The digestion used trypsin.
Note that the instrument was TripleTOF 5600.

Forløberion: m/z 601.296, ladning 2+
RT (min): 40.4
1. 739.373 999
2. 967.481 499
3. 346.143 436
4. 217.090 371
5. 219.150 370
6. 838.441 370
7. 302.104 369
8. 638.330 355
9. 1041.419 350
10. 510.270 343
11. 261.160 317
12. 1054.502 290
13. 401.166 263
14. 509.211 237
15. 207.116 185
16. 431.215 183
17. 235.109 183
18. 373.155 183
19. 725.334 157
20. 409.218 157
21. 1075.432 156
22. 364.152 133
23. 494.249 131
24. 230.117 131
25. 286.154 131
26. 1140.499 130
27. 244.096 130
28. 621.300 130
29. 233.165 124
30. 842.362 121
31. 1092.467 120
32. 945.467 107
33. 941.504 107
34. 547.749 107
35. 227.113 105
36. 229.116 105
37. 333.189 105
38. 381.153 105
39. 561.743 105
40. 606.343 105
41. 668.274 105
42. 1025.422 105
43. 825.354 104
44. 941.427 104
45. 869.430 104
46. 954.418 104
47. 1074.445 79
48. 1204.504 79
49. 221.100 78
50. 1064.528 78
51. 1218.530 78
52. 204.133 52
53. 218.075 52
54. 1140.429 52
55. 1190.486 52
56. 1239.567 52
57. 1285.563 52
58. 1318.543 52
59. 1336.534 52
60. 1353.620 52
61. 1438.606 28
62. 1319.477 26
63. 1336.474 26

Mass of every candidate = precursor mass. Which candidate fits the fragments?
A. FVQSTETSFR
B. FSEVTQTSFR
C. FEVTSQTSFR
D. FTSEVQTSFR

B.

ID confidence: 0.99
Matched peaks: a2 = 207.12, b2 = 235.11, b3-H2O = 346.14, b3 = 364.15, y3 = 409.22, y4 = 510.27, y5-NH3 = 621.30, y5 = 638.33, y6 = 739.37, y7 = 838.44, y8 = 967.48, y9 = 1054.50